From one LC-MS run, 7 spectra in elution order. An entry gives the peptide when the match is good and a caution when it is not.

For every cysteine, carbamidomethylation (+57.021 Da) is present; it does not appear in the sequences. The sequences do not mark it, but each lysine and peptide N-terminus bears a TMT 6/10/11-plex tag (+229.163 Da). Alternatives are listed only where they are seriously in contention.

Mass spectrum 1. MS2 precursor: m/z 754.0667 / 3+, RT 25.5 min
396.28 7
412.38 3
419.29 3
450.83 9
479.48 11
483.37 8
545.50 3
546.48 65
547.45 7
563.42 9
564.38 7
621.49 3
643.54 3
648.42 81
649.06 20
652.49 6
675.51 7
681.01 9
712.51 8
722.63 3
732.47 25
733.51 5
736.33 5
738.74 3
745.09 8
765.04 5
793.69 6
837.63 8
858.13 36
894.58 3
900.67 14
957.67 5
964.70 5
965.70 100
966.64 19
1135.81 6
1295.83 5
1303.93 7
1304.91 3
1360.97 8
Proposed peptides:
* VGPP(+15.99)GP(+15.99)AGAP(+15.99)GPAGPAGEP(+15.99)GK (unlikely, 35%)
* VGP(+15.99)P(+15.99)GPAGAP(+15.99)GPAGPAGEP(+15.99)GK (unlikely, 30%)
The doubt is over which residue is modified.
Peaks accounted for (first sequence): 546.48 is y3, 675.51 is y4, 732.47 is y5, 900.67 is y7, 450.83 is y7 2+, 957.67 is y8, 479.48 is y8 2+, 563.42 is y10 2+, 1295.83 is y12, 648.42 is y12 2+, 712.51 is y14 2+, 483.37 is b3, 837.63 is b7, 894.58 is b8, 965.70 is b9, 1135.81 is b11, 1303.93 is b13, 652.49 is b13 2+, 1360.97 is b14, 681.01 is b14 2+, 765.04 is b16 2+, 793.69 is b17 2+, 858.13 is b18 2+, 643.54 is b13-H2O 2+, 547.45 is y3 M+1, 733.51 is y5 M+1, 1304.91 is b13 M+1

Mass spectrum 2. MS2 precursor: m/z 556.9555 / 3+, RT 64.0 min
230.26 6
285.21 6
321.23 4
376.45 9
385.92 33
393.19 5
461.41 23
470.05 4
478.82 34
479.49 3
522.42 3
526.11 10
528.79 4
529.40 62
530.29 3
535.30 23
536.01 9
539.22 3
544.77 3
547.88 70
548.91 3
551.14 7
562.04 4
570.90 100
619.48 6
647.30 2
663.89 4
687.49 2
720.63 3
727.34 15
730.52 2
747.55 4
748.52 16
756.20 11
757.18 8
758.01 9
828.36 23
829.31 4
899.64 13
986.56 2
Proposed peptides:
* IADASPDEGWK plus a sodium ion in place of a proton (+21.982 Da), site not determined (probable, 90%)
Source protein: Titin (Ttn, A2ASS6) | Taxon: Mus musculus
Peaks accounted for: 376.45 is y1, 619.48 is y3, 748.52 is y4, 535.30 is y7 2+, 570.90 is y8 2+, 663.89 is y10 2+, 529.40 is b3, 687.49 is b5, 461.41 is b7 2+, 526.11 is b8 2+, 647.30 is b10 2+, 730.52 is y4-H2O, 551.14 is parent-H2O 3+, 530.29 is b3 M+1

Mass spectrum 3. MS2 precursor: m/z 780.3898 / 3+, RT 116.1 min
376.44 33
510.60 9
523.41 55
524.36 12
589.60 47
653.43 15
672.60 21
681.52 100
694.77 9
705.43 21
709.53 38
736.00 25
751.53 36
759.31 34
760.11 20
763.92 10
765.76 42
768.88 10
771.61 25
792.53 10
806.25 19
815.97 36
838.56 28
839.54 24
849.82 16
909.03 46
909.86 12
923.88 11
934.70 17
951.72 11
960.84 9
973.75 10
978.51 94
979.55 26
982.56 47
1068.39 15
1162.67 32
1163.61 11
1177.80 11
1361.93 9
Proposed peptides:
* SCEVSGEPSPEIEWFK (confident, 99%)
Chemical formula: C99[13C]8H161N21[15N]2O33S | Error: -3.5 ppm | Explained intensity: 72% | Source protein: Titin (Ttn, A2ASS6) | Taxon: Mus musculus
Peaks accounted for: 376.44 is y1, 523.41 is y2, 709.53 is y3, 838.56 is y4, 951.72 is y5, 1177.80 is y7, 589.60 is y7 2+, 1361.93 is y9, 681.52 is y9 2+, 705.43 is b4, 792.53 is b5, 978.51 is b7, 1162.67 is b9, 694.77 is b11 2+, 751.53 is b12 2+, 815.97 is b13 2+, 909.03 is b14 2+, 982.56 is b15 2+, 934.70 is y5-NH3, 672.60 is y9-H2O 2+, 973.75 is b15-H2O 2+, 524.36 is y2 M+1, 979.55 is b7 M+1, 1163.61 is b9 M+1

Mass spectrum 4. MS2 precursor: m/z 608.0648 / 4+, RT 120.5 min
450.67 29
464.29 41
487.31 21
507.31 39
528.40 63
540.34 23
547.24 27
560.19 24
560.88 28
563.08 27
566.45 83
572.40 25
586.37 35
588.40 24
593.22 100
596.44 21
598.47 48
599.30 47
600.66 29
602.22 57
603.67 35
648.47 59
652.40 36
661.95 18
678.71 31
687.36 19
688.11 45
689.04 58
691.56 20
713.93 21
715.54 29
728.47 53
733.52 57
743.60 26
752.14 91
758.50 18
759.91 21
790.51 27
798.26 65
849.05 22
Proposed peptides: not identified

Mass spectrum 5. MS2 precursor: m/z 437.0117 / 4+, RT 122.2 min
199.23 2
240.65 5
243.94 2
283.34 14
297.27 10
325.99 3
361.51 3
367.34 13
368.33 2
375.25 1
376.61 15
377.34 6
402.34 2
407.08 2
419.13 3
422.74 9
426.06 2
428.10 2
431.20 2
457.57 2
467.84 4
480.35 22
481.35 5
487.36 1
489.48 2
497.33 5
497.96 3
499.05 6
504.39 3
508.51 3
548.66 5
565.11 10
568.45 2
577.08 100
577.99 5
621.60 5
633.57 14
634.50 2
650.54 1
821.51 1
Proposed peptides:
* HLLGVEDLLQK and a sodium ion in place of a proton (+21.982 Da), position not fixed by the fragments (probable, 90%)
Source protein: Spectrin beta chain, non-erythrocytic 1 (Sptbn1, Q62261) | Taxon: Mus musculus
Peaks accounted for: 376.61 is y1, 504.39 is y2, 499.05 is y6 2+, 548.66 is y7 2+, 577.08 is y8 2+, 633.57 is y9 2+, 367.34 is b1, 480.35 is b2, 297.27 is b3 2+, 325.99 is b4 2+, 508.51 is b7 2+, 565.11 is b8 2+, 621.60 is b9 2+, 368.33 is b1 M+1, 481.35 is b2 M+1

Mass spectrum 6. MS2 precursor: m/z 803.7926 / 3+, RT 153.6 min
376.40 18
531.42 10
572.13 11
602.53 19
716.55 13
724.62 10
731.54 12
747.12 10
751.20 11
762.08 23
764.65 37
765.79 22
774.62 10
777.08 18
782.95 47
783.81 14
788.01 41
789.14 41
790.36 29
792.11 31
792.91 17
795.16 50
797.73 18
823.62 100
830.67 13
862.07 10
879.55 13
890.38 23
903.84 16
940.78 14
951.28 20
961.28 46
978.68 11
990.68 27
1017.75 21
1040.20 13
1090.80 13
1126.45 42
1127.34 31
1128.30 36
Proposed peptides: no confident match

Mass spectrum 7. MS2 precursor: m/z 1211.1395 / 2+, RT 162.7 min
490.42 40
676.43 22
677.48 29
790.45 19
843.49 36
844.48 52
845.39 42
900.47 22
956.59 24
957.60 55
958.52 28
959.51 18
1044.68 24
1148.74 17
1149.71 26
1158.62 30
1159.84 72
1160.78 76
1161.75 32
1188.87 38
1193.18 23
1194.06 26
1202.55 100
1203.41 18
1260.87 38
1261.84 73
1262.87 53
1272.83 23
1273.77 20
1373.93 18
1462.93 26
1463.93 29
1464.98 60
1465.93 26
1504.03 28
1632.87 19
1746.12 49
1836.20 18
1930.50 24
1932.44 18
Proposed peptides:
* N(+0.98)LQEEISDLTEQLGSTGK (unlikely, 35%)
* NLQ(+0.98)EEISDLTEQLGSTGK (unlikely, 15%)
The doubt is over which residue is modified.
Peaks accounted for (first sequence): 1149.71 is y9, 1464.98 is y12, 1836.20 is y15, 844.48 is b5, 957.60 is b6, 1044.68 is b7, 1159.84 is b8, 1272.83 is b9, 1373.93 is b10, 1202.55 is parent-H2O 2+, 958.52 is b6 M+1, 1273.77 is b9 M+1, 1465.93 is y12 M+1

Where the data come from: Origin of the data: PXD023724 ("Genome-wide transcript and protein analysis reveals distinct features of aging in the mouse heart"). Species: Mus musculus. Sample details: strain: Diversity Outbred; material: heart; mixed in run: 10 mice of ages 6, 12 and 18 months, both sexes. Digestion: trypsin. Precursors were fragmented using CID; instrument: Orbitrap Fusion. Fragment masses are of low resolution, good to about 0.5 m/z.